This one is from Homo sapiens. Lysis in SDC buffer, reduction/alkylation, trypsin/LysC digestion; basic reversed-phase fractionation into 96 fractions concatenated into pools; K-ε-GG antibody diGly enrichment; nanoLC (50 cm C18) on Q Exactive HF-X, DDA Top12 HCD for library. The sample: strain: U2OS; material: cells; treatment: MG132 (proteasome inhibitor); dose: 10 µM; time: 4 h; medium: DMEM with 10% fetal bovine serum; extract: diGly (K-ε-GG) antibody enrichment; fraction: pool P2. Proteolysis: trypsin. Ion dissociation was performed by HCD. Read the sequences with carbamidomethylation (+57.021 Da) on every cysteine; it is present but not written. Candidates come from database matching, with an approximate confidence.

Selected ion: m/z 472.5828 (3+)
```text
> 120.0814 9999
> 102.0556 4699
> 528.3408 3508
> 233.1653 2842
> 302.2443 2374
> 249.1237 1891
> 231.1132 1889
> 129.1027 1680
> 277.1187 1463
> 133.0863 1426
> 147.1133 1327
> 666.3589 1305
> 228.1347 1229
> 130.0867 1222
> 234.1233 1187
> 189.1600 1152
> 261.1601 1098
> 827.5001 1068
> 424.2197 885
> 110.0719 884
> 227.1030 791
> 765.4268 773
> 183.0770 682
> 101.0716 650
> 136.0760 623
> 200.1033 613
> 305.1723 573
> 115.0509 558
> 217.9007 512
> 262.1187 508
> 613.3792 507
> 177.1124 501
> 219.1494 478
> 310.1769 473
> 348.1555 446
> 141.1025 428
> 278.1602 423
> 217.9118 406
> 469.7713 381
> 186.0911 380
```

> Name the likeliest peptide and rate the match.
EFINFVK[GG]NYK
Confidence in the match: near certain, 99%

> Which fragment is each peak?
102.0556 a1 | 120.0814 imm(F) | 129.1027 y1-H2O | 130.0867 y1-NH3 | 136.0760 imm(Y) | 147.1133 y1 | 228.1347 internal IN | 233.1653 internal FI-CO | 234.1233 internal NF-CO | 249.1237 a2 | 261.1601 internal FI | 262.1187 internal NF | 277.1187 b2 | 310.1769 y2 | 424.2197 y3 | 666.3589 y4 | 765.4268 y5

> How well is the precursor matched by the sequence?
+1.5 ppm, based on a calculated m/z of 472.5821.

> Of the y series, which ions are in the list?
y1, y2, y3, y4 and y5.